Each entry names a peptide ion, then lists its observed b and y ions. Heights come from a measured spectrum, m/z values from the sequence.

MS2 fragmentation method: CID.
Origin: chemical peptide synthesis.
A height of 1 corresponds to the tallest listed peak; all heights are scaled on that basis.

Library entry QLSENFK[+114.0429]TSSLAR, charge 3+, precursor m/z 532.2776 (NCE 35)
175.12 -- 0.050 y1
223.64 -- 0.040 y4^2
242.15 -- 0.050 b2
246.16 -- 0.090 y2
267.16 -- 0.030 y5^2
317.68 -- 0.070 y6^2
359.24 -- 0.170 y3
438.75 -- 0.260 y7^2
446.27 -- 0.420 y4
458.22 -- 0.010 b4
481.24 -- 0.070 b7^2
512.28 -- 0.230 y8^2
533.30 -- 0.110 y5
569.30 -- 0.130 y9^2
572.27 -- 0.050 b5
575.28 -- 0.020 b9^2
618.80 -- 0.030 b10^2
633.83 -- 0.050 y10^2
634.35 -- 1.000 y6
675.34 -- 0.020 b11^2
677.34 -- 0.470 y11^2
710.86 -- 0.010 b12^2
719.34 -- 0.160 b6
733.88 -- 0.020 y12^2
876.49 -- 0.020 y7

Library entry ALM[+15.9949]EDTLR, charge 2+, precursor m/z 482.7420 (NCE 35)
175.12 -- 0.030 y1
185.13 -- 0.110 b2
288.20 -- 0.030 y2
332.16 -- 0.090 b3
389.25 -- 0.070 y3
390.68 -- 1.000 y6^2
447.22 -- 0.170 y7^2
461.21 -- 0.040 b4
504.28 -- 0.130 y4
576.23 -- 0.040 b5
633.32 -- 0.470 y5
677.28 -- 0.020 b6
780.36 -- 0.610 y6
790.37 -- 0.020 b7

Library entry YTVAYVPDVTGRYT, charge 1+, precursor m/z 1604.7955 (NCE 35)
496.25 -- 0.020 y4
597.30 -- 0.060 y5
598.29 -- 0.020 b5
696.37 -- 1.000 y6
697.36 -- 0.110 b6
794.41 -- 0.070 b7
811.39 -- 0.020 y7
908.45 -- 0.190 y8
909.44 -- 0.030 b8
1007.52 -- 0.080 y9
1008.50 -- 0.020 b9
1170.58 -- 0.090 y10
1241.62 -- 0.080 y11
1322.67 -- 0.500 b12
1340.68 -- 0.100 y12
1441.73 -- 0.050 y13
1485.74 -- 0.380 b13

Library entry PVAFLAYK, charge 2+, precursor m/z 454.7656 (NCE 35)
147.11 -- 0.010 y1
197.13 -- 0.180 b2
268.17 -- 0.060 b3
310.18 -- 0.040 y2
381.21 -- 0.030 y3
415.23 -- 0.020 b4
494.30 -- 0.040 y4
528.32 -- 0.020 b5
599.36 -- 0.040 b6
641.37 -- 0.120 y5
712.40 -- 1.000 y6
762.42 -- 0.020 b7
811.47 -- 0.130 y7

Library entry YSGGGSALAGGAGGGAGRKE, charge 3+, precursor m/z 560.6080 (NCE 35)
251.10 -- 0.060 b2
458.73 -- 0.020 y11^2
494.25 -- 0.040 y12^2
550.79 -- 0.030 y13^2
586.31 -- 0.030 y14^2
629.83 -- 0.030 y15^2
658.34 -- 0.040 y16^2
686.85 -- 0.050 y17^2
702.83 -- 0.030 b18^2
715.36 -- 1.000 y18^2
758.88 -- 0.300 y19^2
764.36 -- 0.110 b9

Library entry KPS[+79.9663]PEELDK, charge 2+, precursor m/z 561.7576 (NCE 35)
226.15 -- 0.840 b2
245.61 -- 0.020 b4^2
262.14 -- 0.110 y2
375.22 -- 0.240 y3
449.18 -- 0.040 y7^2
488.70 -- 0.020 b8^2
490.21 -- 0.010 b4
497.71 -- 0.230 y8^2
504.27 -- 0.650 y4
619.25 -- 0.100 b5
633.31 -- 0.070 y5
730.36 -- 1.000 y6
748.29 -- 0.190 b6
861.38 -- 0.150 b7
897.36 -- 0.560 y7
976.40 -- 0.230 b8
994.41 -- 0.110 y8

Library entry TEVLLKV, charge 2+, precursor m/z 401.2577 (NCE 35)
118.09 -- 0.062 y1
231.10 -- 0.583 b2
246.18 -- 0.104 y2
330.17 -- 0.167 b3
342.72 -- 0.417 b6^2
359.27 -- 0.104 y3
443.25 -- 0.083 b4
472.35 -- 0.292 y4
556.33 -- 0.271 b5
571.42 -- 1.000 y5
684.43 -- 0.292 b6

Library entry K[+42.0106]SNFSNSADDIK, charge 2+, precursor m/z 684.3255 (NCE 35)
258.14 -- 0.220 b2
260.20 -- 0.180 y2
324.66 -- 0.010 y6^2
372.19 -- 0.200 b3
375.22 -- 0.120 y3
490.25 -- 0.160 y4
519.26 -- 0.440 b4
554.73 -- 1.000 b10^2
555.76 -- 0.030 y10^2
561.29 -- 0.160 y5
599.27 -- 0.020 y11^2
606.29 -- 0.080 b5
648.32 -- 0.310 y6
720.33 -- 0.070 b6
762.36 -- 0.320 y7
807.36 -- 0.040 b7
849.39 -- 0.960 y8
878.40 -- 0.040 b8
993.43 -- 0.130 b9
996.46 -- 0.430 y9
1108.45 -- 0.340 b10
1110.51 -- 0.680 y10
1197.54 -- 0.180 y11
1221.54 -- 0.140 b11

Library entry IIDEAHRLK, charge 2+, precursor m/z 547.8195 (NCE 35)
227.18 -- 0.167 b2
260.20 -- 0.083 y2
277.18 -- 0.028 y4^2
342.20 -- 0.194 b3
377.22 -- 0.306 y6^2
416.30 -- 0.306 y3
418.22 -- 0.194 b7^2
434.74 -- 1.000 y7^2
471.24 -- 0.056 b4
474.77 -- 0.361 b8^2
491.28 -- 0.583 y8^2
553.36 -- 0.194 y4
624.39 -- 0.417 y5
679.34 -- 0.194 b6
753.44 -- 0.333 y6
835.44 -- 0.194 b7
868.46 -- 0.944 y7
948.53 -- 0.389 b8
981.55 -- 0.056 y8